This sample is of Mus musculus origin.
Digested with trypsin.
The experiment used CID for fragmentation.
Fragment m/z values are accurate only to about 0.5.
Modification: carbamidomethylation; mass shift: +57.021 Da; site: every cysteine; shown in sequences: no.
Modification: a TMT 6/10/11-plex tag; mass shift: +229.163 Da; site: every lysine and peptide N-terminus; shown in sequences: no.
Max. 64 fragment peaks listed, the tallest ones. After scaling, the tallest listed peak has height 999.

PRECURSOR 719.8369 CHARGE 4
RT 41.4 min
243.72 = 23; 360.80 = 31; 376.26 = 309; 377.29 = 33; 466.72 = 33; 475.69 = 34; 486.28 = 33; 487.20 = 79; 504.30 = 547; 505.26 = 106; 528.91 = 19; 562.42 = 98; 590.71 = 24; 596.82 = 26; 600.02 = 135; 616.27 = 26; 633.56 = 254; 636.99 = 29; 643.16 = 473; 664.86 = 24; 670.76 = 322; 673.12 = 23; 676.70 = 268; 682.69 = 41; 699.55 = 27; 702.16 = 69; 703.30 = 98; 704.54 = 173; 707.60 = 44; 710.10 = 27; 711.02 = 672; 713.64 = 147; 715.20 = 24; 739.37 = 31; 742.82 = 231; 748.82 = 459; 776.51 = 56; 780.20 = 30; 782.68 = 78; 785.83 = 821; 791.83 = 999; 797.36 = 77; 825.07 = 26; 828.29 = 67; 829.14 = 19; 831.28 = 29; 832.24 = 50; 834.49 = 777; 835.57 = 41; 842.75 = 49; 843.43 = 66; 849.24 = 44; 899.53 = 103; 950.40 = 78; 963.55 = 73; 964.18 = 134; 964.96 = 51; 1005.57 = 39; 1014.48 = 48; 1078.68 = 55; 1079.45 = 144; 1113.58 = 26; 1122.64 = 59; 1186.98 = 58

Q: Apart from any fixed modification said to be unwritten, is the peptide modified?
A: No, there is none to report.

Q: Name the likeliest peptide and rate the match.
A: TVSGEESHCESHDLETESEQK
Confidence: high, 99%

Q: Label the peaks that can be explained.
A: [(360.80, "y(4)++"), (376.26, "y(1)"), (377.29, "y(1) isotope"), (475.69, "y(6)++"), (486.28, "y(2)-H2O"), (504.30, "y(2)"), (505.26, "y(2) isotope"), (562.42, "b(13)+++"), (596.82, "y(8)++"), (616.27, "y(3)-NH3"), (643.16, "b(15)+++"), (703.30, "b(5)"), (742.82, "b(18)-H2O+++"), (748.82, "b(18)+++"), (785.83, "b(12)++"), (791.83, "b(19)+++"), (834.49, "b(20)+++"), (842.75, "b(13)++"), (899.53, "b(14)++"), (950.40, "y(6)"), (964.18, "b(15)++"), (1079.45, "y(7)"), (1122.64, "b(18)++"), (1186.98, "b(19)++")]